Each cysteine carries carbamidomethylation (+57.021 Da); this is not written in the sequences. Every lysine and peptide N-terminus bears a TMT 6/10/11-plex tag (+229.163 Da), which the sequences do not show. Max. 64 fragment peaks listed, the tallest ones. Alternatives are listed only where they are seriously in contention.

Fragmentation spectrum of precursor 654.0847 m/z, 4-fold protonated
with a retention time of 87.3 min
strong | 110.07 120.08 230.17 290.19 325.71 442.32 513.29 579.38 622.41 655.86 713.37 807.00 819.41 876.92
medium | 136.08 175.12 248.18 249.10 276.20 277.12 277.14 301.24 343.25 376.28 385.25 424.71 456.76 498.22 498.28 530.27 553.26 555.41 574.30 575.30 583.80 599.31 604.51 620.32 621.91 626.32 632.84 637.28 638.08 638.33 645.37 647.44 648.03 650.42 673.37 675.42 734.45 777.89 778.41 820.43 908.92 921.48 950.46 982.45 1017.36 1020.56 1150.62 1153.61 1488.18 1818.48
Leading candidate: IVHAFDM[Oxidation]EDLGDKAVYCR, probability 99%
PTMs: oxidation on M7 | Precursor mass error: -1.4 ppm | Intensity explained: 57% | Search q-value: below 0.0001 | Residues whose order the peaks leave open: G11-D12, K13-V15, Y16-C17
Explained peaks: 175.12 [y1], 498.22 [y3], 513.29 [y6++], 599.31 [y8++], 655.86 [y9++], 713.37 [y10++], 777.89 [y11++], 908.92 [y13++], 982.45 [y14++], 343.25 [b1], 442.32 [b2], 579.38 [b3], 290.19 [b3++], 650.42 [b4], 325.71 [b4++], 456.76 [b6++], 530.27 [b7++], 876.92 [y13-CH4SO++], 950.46 [y14-CH4SO++], 638.08 [parent-CH4SO++++], 110.07 [imm H], 120.08 [imm F], 136.08 [imm Y], 230.17 [intact tag], 638.33 [parent-CH4SO++++ M+1]

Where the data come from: The sample originates from Felis catus. Conditions of this sample: material: kidney medulla. The protease here was trypsin. Instrument for these spectra: Orbitrap Fusion Lumos.